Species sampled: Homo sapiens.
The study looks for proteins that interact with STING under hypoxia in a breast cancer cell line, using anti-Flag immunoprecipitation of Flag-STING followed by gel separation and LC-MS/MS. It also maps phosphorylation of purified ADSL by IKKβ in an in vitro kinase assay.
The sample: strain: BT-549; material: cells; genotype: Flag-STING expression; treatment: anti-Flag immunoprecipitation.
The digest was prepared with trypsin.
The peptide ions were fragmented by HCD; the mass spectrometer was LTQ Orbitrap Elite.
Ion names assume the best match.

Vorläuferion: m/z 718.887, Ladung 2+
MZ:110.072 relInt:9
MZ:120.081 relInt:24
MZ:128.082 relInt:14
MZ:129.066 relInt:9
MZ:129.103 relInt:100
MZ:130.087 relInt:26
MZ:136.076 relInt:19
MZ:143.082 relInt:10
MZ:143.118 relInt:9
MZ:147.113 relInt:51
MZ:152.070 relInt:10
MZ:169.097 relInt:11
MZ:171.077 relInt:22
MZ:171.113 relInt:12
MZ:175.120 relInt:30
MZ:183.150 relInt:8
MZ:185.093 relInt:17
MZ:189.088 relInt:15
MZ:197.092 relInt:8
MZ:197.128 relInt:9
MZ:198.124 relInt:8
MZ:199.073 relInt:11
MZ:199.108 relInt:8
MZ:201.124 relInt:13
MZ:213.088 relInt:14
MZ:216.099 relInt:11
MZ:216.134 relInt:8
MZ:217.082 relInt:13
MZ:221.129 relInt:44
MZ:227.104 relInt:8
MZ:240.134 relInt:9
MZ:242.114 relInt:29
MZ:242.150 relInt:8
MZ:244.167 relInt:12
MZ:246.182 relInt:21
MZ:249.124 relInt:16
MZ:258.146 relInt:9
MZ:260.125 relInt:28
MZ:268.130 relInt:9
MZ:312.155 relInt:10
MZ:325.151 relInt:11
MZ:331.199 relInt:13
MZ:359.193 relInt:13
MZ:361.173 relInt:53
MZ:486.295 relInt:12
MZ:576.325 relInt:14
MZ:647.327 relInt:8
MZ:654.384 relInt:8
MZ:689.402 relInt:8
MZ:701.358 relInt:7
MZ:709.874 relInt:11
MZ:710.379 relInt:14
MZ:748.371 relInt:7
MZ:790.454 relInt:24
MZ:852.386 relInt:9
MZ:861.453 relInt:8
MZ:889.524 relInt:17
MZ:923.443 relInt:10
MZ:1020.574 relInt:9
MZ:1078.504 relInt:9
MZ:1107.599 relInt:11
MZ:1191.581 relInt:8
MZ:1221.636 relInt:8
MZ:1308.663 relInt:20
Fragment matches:
129.103	y1-18
130.087	y1-17
147.113	y1
198.124	b2-18
199.108	b2-17
216.134	b2
246.182	y2
576.325	y5
647.327	b6
689.402	y6
709.874	precursor-18^2+
710.379	precursor-17^2+
748.371	b7
790.454	y7
861.453	b8
889.524	y8
1020.574	y9
1078.504	b10
1107.599	y10
1191.581	b11
1221.636	y11
1308.663	y12
Rank 1: KSNSMVTLGC(+57.02)LVK
Match confidence: 0.99
PTMs: carbamidomethylation on C10
Molecular formula: C60H109N17O19S2
Share of listed intensity explained: 39%
Bond coverage: 11 of 12
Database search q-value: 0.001
Neutral mass: 1435.759 Da
Order not fixed by the main ion series: G9-C10